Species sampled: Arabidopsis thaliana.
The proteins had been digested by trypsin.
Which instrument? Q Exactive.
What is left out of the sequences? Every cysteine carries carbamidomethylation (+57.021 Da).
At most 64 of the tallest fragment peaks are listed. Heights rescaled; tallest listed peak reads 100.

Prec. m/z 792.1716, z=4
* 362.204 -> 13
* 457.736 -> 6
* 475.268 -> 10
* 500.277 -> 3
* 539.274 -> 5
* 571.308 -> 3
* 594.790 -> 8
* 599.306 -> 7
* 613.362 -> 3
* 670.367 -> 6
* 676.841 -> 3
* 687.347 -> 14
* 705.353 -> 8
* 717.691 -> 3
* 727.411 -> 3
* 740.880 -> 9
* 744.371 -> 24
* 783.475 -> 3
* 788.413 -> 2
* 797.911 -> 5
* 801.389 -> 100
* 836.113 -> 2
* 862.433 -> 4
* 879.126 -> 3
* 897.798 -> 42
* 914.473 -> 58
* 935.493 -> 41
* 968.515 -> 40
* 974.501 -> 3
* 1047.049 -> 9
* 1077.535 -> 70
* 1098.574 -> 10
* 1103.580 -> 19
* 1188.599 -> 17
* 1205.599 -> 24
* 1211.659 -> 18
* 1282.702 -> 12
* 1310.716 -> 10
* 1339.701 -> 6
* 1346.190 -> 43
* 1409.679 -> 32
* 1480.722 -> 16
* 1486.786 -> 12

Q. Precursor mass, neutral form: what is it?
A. Neutral mass: 3164.657 Da; formula: (m/z − 1.00728) × 4.

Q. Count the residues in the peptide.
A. It has 29 residues.

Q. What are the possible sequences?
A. VYVIGEEGILKELELAGFQYLGGPDDGKR
How sure: 99%

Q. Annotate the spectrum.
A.
y4	475.27
y6	687.35
y7	744.37
y8	801.39
y9	914.47
y9++	457.74
y10	1077.54
y10++	539.27
y11	1205.60
y12++	676.84
y13	1409.68
y13++	705.35
y14	1480.72
y14++	740.88
y19++	1047.05
y20++	1103.58
y25+++	897.80
y26+++	935.49
y27+++	968.52
b3	362.20
b22++	1211.66
b25++	1346.19
y11-NH3++	594.79
y15-H2O++	788.41
y18-NH3++	974.50
internal-KELE	500.28

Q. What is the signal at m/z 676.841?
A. m/z 676.841 is identified as y12++, representing the last 12 residues (FQYLGGPDDGKR), charge 2+.

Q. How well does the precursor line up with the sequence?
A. The theoretical value, m/z 792.1671, yields a relative error of +5.7 ppm.

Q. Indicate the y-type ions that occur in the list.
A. y4, y6, y7, y8, y9, y10, y11, y12, y13, y14, y19, y20, y25, y26 and y27.

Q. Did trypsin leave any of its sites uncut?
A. 2, namely after K11 and K28.